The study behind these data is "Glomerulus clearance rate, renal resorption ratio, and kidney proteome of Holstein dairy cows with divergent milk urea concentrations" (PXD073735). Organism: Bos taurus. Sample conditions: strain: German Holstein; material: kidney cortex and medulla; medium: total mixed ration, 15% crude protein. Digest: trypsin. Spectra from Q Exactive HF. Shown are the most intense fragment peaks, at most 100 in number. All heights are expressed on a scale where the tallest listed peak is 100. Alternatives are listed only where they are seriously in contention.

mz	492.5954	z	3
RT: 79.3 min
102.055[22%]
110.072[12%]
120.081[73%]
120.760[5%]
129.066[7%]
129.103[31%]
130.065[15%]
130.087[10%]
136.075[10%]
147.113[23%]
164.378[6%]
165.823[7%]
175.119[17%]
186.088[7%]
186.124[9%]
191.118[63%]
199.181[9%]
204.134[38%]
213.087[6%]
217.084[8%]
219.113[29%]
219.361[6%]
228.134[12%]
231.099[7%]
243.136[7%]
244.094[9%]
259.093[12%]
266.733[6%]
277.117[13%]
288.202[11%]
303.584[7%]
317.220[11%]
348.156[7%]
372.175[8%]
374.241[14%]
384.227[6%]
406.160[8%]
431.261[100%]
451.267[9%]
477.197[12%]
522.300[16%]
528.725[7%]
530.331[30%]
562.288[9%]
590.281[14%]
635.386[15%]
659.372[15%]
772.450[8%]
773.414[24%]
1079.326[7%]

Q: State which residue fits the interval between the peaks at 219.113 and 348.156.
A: A difference of 129.043 is observed; it matches glutamate (E), residue mass 129.043.

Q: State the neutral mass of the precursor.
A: The m/z less the proton mass (1.00728), all multiplied by 3, is 1474.764 Da.

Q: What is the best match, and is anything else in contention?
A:
  AFEELLNEVGGLGK (99%)

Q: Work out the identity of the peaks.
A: 431.261 y5; 120.081 imm. F; 191.118 a2; 204.134 y2; 129.103 y1-H2O; 530.331 y6; 219.113 b2; 773.414 y8; 147.113 y1; 102.055 imm. E; 659.372 y7; 374.241 y4; 590.281 b5; 277.117 int FE; 477.197 b4; 259.093 int EE; 228.134 int LN; 317.220 y3; 130.087 y1-NH3; 186.124 y2-H2O; 244.094 int NE; 562.288 a5; 406.160 int FEE; 372.175 int EEL; 231.099 int EE-CO; 243.136 int EL; 348.156 b3

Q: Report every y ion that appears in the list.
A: y1, y2, y3, y4, y5, y6, y7 and y8.